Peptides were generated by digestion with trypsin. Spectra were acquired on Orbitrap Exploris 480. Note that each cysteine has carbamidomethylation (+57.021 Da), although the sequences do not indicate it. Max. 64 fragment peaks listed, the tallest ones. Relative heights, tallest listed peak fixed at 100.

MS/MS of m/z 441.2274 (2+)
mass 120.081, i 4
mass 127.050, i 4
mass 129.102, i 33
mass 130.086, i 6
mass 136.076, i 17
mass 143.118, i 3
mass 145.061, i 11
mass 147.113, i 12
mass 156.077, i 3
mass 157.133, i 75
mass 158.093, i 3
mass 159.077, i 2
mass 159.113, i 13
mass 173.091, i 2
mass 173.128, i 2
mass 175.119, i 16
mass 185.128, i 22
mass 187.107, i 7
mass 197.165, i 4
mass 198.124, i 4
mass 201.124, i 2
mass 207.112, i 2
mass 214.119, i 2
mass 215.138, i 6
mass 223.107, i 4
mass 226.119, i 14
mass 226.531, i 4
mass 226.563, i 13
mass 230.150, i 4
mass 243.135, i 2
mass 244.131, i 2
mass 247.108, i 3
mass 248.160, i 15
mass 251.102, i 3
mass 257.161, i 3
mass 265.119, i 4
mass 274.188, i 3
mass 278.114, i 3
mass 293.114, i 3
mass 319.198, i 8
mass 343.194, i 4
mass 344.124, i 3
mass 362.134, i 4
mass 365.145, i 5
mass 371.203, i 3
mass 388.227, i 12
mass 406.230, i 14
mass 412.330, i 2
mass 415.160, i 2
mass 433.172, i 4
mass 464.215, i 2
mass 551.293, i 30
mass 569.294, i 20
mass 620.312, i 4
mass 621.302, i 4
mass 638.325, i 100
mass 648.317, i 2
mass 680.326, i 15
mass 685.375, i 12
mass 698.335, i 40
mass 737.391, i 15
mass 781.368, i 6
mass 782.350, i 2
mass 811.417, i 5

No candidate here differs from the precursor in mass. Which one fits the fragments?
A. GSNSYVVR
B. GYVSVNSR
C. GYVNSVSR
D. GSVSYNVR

Choice D (GSVSYNVR).

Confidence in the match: confident, 99%
Fragment assignments:
175.119 y1 +R
274.188 y2 +V
388.227 y3 +N
551.293 y4 +Y
638.325 y5 +S
737.391 y6 +V
145.061 b2 +GS
244.131 b3 +V
158.093 y1-NH3
257.161 y2-NH3
371.203 y3-NH3
620.312 y5-H2O
621.302 y5-NH3
127.050 b2-H2O
226.119 b3-H2O
365.145 internal-SYN
464.215 internal-VSYN
136.076 imm(Y)